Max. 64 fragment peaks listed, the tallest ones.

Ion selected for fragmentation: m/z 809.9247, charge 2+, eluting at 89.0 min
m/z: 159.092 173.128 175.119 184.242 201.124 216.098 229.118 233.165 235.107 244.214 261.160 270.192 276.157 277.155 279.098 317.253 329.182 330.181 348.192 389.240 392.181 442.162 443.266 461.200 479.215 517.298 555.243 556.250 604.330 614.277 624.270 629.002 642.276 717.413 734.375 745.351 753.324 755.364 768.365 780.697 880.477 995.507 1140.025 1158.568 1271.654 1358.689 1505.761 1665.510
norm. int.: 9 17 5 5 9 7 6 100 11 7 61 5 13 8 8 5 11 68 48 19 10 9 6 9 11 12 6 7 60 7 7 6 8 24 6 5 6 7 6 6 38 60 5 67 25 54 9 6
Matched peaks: 276.157 (y2); 389.240 (y3); 517.298 (y4); 604.330 (y5); 717.413 (y6); 880.477 (y7); 995.507 (y8); 1158.568 (y9); 1271.654 (y10); 1358.689 (y11); 1505.761 (y12); 261.160 (b2); 348.192 (b3); 330.181 (b3-H2O); 443.266 (b4-H2O); 233.165 (a2); 173.128 (int(SL-CO)); 201.124 (int(SL)); 216.098 (int(SQ)); 235.107 (int(FS)); 277.155 (int(LY)); 279.098 (int(YD)); 329.182 (int(LSQ)); 392.181 (int(LYD)); 442.162 (int(YDY)); 479.215 (int(SLYD)); 555.243 (int(LYDY))
Suggested sequence: IFSLYDYLSQLEK (99%)
Elemental formula: C77H115N15O23
Theoretical neutral mass: 1617.8290 Da
Mass error: +3.6 ppm
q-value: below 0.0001
Protein match: Cullin, putative (EHI_148160, C4LSY6)
Species: Entamoeba histolytica
Order not fixed by the main ion series: E12-K13

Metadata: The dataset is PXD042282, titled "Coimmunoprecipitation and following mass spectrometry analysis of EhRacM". Taxon: Entamoeba histolytica HM-1:IMSS. Sample details: strain: HM-1:IMSS; material: trophozoites; genotype: HA-EhRacM overexpression; treatment: DSP crosslinking; medium: BIS medium; extract: anti-HA co-immunoprecipitation eluate. Proteins were proteolysed with trypsin. Tandem mass spectra were obtained on Orbitrap Fusion Lumos.